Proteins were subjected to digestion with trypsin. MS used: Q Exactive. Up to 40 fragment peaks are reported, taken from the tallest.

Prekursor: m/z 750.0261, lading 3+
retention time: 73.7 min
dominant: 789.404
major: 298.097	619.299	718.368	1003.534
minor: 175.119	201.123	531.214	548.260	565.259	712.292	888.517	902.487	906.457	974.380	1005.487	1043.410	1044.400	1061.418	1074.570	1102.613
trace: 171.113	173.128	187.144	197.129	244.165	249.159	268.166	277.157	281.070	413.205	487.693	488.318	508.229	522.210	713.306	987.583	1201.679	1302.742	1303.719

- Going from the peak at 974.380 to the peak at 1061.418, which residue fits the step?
  Here the gap is 87.038, a match for serine (S) with its residue mass of 87.032.

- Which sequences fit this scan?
  C[+57.0215]HPLGM[+15.9949]FDSIATLAVAQNMR 0.99

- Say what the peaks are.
  y7 789.404, y6 718.368, y5 619.299, b2 298.097, y9 1003.534, y1 175.119, b9-H2O 1043.410, y8 902.487, y10 1074.570, b6 712.292, b9 1061.418, b9^2 531.214, y4 548.260, b8 974.380, b5 565.259, int(SI) 201.123, b8^2 487.693, int(SI-CO) 173.128, b9-H2O^2 522.210, int(PLG) 268.166, int(LG) 171.113, b4 508.229
Likely interfering peptide: VPTVDVSVVDLTVR, 2+, precursor 749.93. Ions: b2 197.129, y4 488.318, y8 888.517, y9 987.583, y10 1102.613, y11 1201.679